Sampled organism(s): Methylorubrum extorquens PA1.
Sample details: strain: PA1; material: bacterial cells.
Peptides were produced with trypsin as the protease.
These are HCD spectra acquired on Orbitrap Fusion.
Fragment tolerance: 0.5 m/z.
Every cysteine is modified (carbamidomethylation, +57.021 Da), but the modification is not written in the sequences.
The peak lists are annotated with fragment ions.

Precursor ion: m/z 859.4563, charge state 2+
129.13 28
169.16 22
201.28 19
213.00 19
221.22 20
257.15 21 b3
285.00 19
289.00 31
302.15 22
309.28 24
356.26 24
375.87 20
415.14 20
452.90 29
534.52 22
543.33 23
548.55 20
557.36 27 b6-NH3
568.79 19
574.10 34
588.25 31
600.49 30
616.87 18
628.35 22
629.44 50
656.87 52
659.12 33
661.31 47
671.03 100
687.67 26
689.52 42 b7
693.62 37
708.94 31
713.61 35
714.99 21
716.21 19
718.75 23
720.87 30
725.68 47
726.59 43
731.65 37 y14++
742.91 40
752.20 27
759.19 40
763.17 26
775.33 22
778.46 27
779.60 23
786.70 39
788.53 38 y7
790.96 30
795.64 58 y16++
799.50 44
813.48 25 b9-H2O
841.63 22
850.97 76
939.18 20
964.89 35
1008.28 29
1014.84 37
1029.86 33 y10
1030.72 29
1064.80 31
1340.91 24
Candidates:
  KAGGPYDAAVALGCVIR - 0.90
Modifications: only the fixed ones; Elemental formula: C75H124N22O22S; Calculated monoisotopic mass: 1716.8981 Da; Precursor error: -0.0 ppm; Backbone bonds with an ion: 4 of 16; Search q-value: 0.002; Species: Methylorubrum extorquens; Neutral mass: 1716.898 Da